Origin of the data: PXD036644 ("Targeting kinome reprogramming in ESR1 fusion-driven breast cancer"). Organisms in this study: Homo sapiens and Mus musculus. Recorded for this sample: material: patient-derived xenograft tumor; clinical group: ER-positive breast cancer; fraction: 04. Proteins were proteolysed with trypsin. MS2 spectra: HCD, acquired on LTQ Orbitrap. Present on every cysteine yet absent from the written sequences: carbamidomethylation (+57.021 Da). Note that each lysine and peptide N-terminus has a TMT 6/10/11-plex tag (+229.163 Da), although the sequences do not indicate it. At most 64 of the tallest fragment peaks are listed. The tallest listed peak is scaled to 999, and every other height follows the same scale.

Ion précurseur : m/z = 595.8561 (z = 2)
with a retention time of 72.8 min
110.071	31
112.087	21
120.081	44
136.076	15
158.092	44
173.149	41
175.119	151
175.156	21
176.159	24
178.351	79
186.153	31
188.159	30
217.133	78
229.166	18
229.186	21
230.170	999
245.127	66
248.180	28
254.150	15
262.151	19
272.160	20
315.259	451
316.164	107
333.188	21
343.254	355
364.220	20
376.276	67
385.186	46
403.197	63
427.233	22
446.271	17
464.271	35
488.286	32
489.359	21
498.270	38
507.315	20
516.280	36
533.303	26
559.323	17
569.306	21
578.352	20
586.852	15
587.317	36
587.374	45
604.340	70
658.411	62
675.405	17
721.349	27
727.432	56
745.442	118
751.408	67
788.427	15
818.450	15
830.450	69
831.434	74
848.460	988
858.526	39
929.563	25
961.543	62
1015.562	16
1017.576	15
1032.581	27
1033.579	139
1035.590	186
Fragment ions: 112.087 [imm. R-NH3]; 120.081 [imm. F]; 158.092 [y1-NH3]; 175.119 [y1]; 217.133 [int PF-CO]; 230.170 [whole tag]; 245.127 [int PF]; 254.150 [int ASL-H2O]; 262.151 [y2]; 272.160 [int ASL]; 315.259 [a1]; 316.164 [y3-NH3]; 333.188 [y3]; 343.254 [b1]; 403.197 [int PFAS]; 446.271 [y4]; 516.280 [y5-NH3]; 533.303 [y5]; 586.852 [precursor-H2O^2]; 587.317 [y6-NH3]; 587.374 [b3]; 604.340 [y6]; 658.411 [b4]; 727.432 [b5-H2O]; 745.442 [b5]; 751.408 [y7]; 830.450 [y8-H2O]; 831.434 [y8-NH3]; 848.460 [y8]; 858.526 [b6]; 929.563 [b7]
Hits:
#1 IPFASLASR - high, 99%
Chemical formula: C52[13C]4H92N13[15N]O14; Calculated monoisotopic mass: 1189.7022 Da; Share of listed intensity explained: 78%; Protein's organism: Homo sapiens; Residues whose order the peaks leave open: none